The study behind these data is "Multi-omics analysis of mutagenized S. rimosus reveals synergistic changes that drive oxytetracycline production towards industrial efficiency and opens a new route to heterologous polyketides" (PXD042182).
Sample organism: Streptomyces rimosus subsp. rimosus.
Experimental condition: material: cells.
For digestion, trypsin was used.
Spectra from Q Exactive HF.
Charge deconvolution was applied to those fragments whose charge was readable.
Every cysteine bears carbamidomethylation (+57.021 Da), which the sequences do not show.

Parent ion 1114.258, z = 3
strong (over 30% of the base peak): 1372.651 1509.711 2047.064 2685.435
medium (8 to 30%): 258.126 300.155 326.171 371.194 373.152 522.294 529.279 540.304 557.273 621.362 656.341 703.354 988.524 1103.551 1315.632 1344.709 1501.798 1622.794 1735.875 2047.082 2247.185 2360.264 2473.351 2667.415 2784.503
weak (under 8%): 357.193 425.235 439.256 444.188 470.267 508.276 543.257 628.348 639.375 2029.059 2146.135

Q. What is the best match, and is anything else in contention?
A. LADAWVPDLLTVPTLLIHGPDDTLAPWSASR, probability 0.99

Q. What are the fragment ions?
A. 2685.435: y25+; 1509.711: y14+; 2047.064: y19+; 1372.651: y13+; 557.273: b5+; 2247.185: y21+; 1622.794: y15+; 988.524: y9+; 656.341: b6+; 1315.632: y12+; 2784.503: y26+; 703.354: y6+; 326.171: internal PDL; 529.279: a5+; 1735.875: y16+; 300.155: b3+; 371.194: b4+; 2473.351: y23+; 1103.551: y10+; 258.126: internal AW; 373.152: internal DAW; 2667.415: y25-H2O+; 540.304: internal PDLLT; 2360.264: y22+; 2146.135: y20+; 444.188: internal ADAW; 357.193: internal AWV; 439.256: internal PDLL; 639.375: internal PDLLTV; 628.348: a6+; 2029.059: y19-H2O+

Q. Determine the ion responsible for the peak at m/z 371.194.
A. The signal at m/z 371.194 corresponds to b4+, namely the first 4 residues (LADA), charge 1+.

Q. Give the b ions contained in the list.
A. b3, b4, b5 and b6.